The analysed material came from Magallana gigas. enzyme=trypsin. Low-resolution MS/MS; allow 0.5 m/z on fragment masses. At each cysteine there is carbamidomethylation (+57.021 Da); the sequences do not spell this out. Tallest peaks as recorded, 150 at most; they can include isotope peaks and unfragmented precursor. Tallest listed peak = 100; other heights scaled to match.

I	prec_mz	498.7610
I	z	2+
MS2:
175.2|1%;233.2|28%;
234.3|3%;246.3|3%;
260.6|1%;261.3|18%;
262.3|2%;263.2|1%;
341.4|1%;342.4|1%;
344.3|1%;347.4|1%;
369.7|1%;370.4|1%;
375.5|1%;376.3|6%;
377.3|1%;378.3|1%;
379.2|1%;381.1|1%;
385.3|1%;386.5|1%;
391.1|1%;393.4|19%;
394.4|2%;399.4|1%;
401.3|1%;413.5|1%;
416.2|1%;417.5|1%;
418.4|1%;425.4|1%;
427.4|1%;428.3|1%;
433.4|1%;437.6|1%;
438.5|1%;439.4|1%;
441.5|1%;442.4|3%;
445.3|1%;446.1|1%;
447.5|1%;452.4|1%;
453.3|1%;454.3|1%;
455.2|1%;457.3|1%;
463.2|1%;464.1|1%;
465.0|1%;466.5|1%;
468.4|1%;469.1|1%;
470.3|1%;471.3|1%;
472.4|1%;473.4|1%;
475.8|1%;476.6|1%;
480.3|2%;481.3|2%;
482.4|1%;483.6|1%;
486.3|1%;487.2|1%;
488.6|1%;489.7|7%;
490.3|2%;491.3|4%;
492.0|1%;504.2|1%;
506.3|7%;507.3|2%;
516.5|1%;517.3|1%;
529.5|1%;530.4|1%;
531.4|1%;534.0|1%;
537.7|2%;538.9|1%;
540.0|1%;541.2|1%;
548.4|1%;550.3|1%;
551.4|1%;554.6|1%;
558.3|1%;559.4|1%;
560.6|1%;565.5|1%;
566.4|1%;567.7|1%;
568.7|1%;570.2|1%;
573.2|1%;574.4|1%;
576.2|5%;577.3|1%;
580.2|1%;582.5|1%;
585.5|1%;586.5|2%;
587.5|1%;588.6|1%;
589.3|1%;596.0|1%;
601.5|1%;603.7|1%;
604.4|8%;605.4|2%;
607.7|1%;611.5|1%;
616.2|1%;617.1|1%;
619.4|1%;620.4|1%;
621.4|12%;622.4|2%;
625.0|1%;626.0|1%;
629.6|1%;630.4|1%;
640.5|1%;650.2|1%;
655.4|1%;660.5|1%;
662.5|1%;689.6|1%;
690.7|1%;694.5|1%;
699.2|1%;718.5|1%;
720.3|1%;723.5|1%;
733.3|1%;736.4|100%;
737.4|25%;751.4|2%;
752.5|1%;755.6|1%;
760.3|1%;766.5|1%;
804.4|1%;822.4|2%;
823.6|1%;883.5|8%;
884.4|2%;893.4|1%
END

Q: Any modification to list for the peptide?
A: No, none.

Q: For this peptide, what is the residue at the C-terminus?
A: Arginine (R)

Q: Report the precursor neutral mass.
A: 995.507 Da, i.e. (m/z − 1.00728) × 2.

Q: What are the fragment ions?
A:
  246.3 y2
  393.4 y3
  506.3 y4
  621.4 y5
  736.4 y6
  883.5 y7
  442.4 y7^2
  261.3 b2
  491.3 b4
  604.4 b5
  751.4 b6
  586.5 b5-18
  233.2 a2
  394.4 y3 13C
  507.3 y4 13C
  587.5 b5-18 13C
  605.4 b5 13C
  622.4 y5 13C
  737.4 y6 13C
  752.5 b6 13C
  884.4 y7 13C

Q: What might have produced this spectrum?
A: LFDDIFAR
Match probability: 0.99
Other possibilities: nothing close